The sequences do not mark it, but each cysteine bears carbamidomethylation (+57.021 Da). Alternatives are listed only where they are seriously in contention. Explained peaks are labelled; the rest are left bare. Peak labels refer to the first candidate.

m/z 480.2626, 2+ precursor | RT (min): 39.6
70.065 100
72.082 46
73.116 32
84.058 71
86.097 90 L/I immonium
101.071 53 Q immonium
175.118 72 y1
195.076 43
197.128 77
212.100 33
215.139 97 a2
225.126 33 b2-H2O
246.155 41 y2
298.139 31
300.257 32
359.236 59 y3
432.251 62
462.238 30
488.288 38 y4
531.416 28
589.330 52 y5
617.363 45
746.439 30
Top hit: ELQTELAR
Confidence: firm
Mods: none; Bond coverage: 5 of 7; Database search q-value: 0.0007; Protein's organism: Streptococcus pneumoniae

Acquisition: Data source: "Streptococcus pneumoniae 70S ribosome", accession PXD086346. Biological source: Streptococcus pneumoniae TIGR4. Sample conditions: strain: TIGR4; material: purified 70S ribosome; extract: in-gel trypsin digest, three gel slices. Enzymatic digestion was performed using trypsin. Spectra from Q Exactive HF.